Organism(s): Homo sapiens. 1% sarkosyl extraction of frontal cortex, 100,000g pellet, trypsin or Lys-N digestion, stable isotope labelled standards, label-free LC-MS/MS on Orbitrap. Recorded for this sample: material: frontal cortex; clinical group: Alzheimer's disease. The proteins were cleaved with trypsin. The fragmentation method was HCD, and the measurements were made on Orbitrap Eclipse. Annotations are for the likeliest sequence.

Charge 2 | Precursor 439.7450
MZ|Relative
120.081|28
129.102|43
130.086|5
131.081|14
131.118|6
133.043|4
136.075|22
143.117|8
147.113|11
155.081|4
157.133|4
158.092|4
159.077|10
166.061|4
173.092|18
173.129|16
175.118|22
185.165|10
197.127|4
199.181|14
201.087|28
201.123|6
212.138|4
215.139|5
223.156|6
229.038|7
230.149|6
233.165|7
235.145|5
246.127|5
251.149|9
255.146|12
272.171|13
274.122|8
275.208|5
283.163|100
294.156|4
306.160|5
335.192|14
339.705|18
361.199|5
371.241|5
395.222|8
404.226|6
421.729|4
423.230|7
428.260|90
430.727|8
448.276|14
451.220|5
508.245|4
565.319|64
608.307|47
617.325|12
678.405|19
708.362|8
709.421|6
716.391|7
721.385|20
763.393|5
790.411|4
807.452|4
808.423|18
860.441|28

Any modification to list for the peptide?
None to report.

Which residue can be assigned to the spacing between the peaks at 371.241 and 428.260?
That is a gap of 57.019, so it matches glycine (G) (residue mass 57.021).

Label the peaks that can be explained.
175.118 is y1; 272.171 is y2; 371.241 is y3; 428.260 is y4; 565.319 is y5; 283.163 is y5++; 678.405 is y6; 339.705 is y6++; 807.452 is y7; 404.226 is y7++; 201.087 is b2; 158.092 is y1-NH3; 255.146 is y2-NH3; 395.222 is y7-H2O++; 173.092 is a2; 197.127 is VP internal; 223.156 is IH-CO internal; 251.149 is IH internal; 294.156 is HGV internal

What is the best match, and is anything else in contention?
#1 AEIHGVPR (prob. 99%)

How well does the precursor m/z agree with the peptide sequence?
Since the calculated m/z is 439.7458, the error works out to -1.8 ppm.

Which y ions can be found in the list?
y1, y2, y3, y4, y5, y6 and y7.

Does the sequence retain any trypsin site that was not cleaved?
Zero missed sites.

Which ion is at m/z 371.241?
The ion observed at m/z 371.241 is y3. It represents the last 3 residues (VPR), charge 1+.